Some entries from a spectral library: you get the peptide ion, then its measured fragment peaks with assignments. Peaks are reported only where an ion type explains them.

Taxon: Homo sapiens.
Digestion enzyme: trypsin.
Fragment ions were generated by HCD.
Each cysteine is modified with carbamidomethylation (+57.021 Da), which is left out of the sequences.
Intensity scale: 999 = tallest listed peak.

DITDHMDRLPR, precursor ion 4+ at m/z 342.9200
104.053: 37 [M immonium],
110.071: 399 [H immonium],
112.087: 43 [R-NH3 immonium],
157.108: 26 [y1-H2O],
158.092: 22 [y1-NH3],
175.119: 233 [y1],
187.144: 47 [IT-CO internal],
189.087: 95 [TD-CO internal],
199.071: 31 [TD-H2O internal],
201.123: 999 [a2],
215.139: 32 [IT internal],
217.082: 52 [TD internal],
225.098: 46 [DH-CO internal],
229.118: 34 [b2],
253.092: 116 [DH internal],
255.144: 48 [y2-NH3],
269.106: 36 [HM internal],
271.182: 300 [y4^2],
272.171: 150 [y2],
308.832: 642 [y7^3],
328.695: 127 [y5^2],
336.129: 42 [TDH-H2O internal],
347.174: 227 [y8^3],
354.139: 33 [TDH internal],
380.856: 236 [y9^3],
384.132: 53 [DHM internal],
385.255: 146 [y3],
385.702: 26 [y6-NH3^2],
394.215: 680 [y6^2],
403.175: 27 [MDR internal],
453.740: 22 [y7-H2O^2],
454.231: 148 [y7-NH3^2],
462.744: 983 [y7^2],
499.160: 25 [DHMD internal],
511.253: 59 [y8-H2O^2],
511.748: 52 [y8-NH3^2],
520.258: 370 [y8^2],
524.328: 50 [y4-NH3],
541.356: 79 [y4],
570.782: 104 [y9^2],
639.355: 105 [y5-NH3],
770.396: 107 [y6-NH3]
Confidence in the match: strong, 90%

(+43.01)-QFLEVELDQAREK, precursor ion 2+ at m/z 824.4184
120.080: 102 [F immonium],
129.102: 381 [y1-H2O],
144.077: 172 [a1],
147.112: 102 [y1],
172.072: 775 [b1],
215.139: 126 [LE-CO internal],
233.165: 138 [FL-CO internal],
243.134: 185 [LE internal],
244.093: 284 [DQ internal],
258.145: 74 [y2-H2O],
261.159: 143 [FL internal],
302.113: 178 [b2-NH3],
319.140: 999 [b2],
390.202: 137 [FLE internal],
415.197: 251 [b3-NH3],
432.224: 334 [b3],
432.256: 52 [y3],
503.293: 120 [y4],
544.291: 66 [y9^2],
561.267: 184 [b4],
599.804: 71 [y10-H2O^2],
608.811: 73 [y10^2],
614.323: 89 [y5-NH3],
631.352: 452 [y5],
665.349: 64 [y11^2],
729.347: 74 [y6-NH3],
746.378: 311 [y6],
859.463: 451 [y7],
970.491: 75 [y8-H2O],
988.505: 686 [y8],
1087.574: 722 [y9],
1198.606: 144 [y10-H2O],
1216.616: 683 [y10],
1329.699: 338 [y11],
1476.773: 312 [y12]
Confidence in the match: very strong, 99%

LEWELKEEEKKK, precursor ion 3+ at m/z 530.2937
243.134: 299 [b2],
275.207: 70 [y2],
403.301: 39 [y3],
427.159: 22 [EWE-H2O internal],
429.214: 44 [b3],
445.170: 29 [EWE internal],
449.579: 33 [y10^3],
459.765: 33 [y7^2],
507.301: 25 [y8-H2O^2],
516.310: 201 [y8^2],
524.286: 36 [prec-H2O^3],
571.825: 94 [y9-H2O^2],
580.830: 112 [y9^2],
661.388: 48 [y5],
664.864: 142 [y10-H2O^2],
665.358: 184 [y10-NH3^2],
673.869: 999 [y10^2],
729.384: 243 [y11-H2O^2],
738.391: 375 [y11^2],
772.421: 38 [y6-H2O],
790.438: 112 [y6],
918.524: 79 [y7],
1031.609: 92 [y8]
Confidence in the match: very strong, 99%

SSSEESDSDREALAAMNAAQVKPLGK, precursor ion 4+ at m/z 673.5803
189.087: 330 [SE-CO internal],
199.072: 257 [SE-H2O internal],
204.134: 266 [y2],
217.082: 453 [SE internal],
244.093: 432 [b3-H2O],
246.090: 128 [MN internal],
317.128: 190 [AMN internal],
328.114: 175 [SEE-H2O internal],
346.123: 180 [SEE internal],
373.135: 178 [b4-H2O],
376.741: 99 [y7-NH3^2],
388.167: 119 [AAMN internal],
414.272: 999 [y4],
420.769: 229 [y8^2],
456.290: 203 [y9^2],
513.309: 305 [y10^2],
542.367: 508 [y5],
578.831: 281 [y11^2],
614.351: 340 [y12^2],
641.438: 439 [y6],
649.868: 412 [y13^2],
657.356: 183 [y19^3],
669.075: 113 [prec-H2O^4],
669.323: 137 [prec-NH3^4],
669.568: 193 [prec-NH3^4+i],
669.816: 123 [prec-NH3^4+2i],
695.695: 172 [y20^3],
696.033: 296 [y20^3+i],
706.411: 156 [y14^2],
723.804: 95 [b14-H2O^2],
724.708: 835 [y21^3],
752.475: 151 [y7-NH3],
767.723: 988 [y22^3],
769.494: 532 [y7],
810.739: 464 [y23^3],
839.743: 984 [y24^3],
840.534: 759 [y8],
868.763: 93 [y25^3],
911.571: 500 [y9],
1025.612: 640 [y10],
1156.655: 210 [y11],
1227.689: 126 [y12],
1280.490: 126 [b12]
Confidence in the match: very strong, 99%